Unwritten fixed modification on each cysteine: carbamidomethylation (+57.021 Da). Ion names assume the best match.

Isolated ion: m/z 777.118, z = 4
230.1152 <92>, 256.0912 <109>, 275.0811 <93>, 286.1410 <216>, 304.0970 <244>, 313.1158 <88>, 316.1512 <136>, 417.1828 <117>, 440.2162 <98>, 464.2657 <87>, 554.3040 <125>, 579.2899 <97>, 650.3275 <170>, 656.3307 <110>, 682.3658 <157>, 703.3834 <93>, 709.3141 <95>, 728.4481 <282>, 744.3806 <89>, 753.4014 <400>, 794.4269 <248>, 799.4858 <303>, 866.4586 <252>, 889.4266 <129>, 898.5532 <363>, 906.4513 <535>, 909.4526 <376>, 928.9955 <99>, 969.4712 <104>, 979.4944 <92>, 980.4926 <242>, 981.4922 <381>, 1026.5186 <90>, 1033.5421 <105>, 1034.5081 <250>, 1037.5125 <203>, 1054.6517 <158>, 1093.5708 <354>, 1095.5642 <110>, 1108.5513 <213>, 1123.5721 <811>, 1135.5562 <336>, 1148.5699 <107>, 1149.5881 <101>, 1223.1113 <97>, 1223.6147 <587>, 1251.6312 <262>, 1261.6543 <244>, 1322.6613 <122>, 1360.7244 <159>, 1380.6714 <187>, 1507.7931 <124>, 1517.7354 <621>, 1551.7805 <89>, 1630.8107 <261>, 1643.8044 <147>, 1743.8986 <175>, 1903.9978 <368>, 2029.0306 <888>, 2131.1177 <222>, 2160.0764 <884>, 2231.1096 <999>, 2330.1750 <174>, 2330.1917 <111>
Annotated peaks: 275.0811 (int. CN), 286.1410 (int. ADV), 304.0970 (int. MGD), 316.1512 (b3), 417.1828 (int. DVAM), 554.3040 (y5), 682.3658 (y6), 744.3806 (y21^3), 753.4014 (y7), 928.9955 (y17^2), 1026.5186 (y9), 1123.5721 (y10), 1223.1113 (y23^2), 1251.6312 (y12), 1380.6714 (y13), 1517.7354 (y14), 1630.8107 (y15), 1743.8986 (y16), 2029.0306 (y19), 2160.0764 (y20), 2231.1096 (y21), 2330.1750 (y22)
Peptide call: SDLCNADVAMGDLLIHEGAPCIAQQHAAK (prob. 85%) / SDLCNADVAMGDLLIHEGAPCLAQQHAAK (prob. 10%)
Modifications: only the fixed ones
Matched intensity: 46%
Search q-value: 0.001

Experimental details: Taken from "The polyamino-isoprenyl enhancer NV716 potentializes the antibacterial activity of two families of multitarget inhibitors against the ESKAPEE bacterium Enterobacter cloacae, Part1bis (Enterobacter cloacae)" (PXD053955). The sample under study is from Enterobacter cloacae. Experimental condition: strain: ATCC 23355; material: cell lysate; extract: streptavidin enrichment of click-labelled proteins. For digestion, trypsin was used. Run on Q Exactive Plus. These are deconvoluted peaks, so an ion of higher charge, the precursor included, can appear at its 1+ m/z.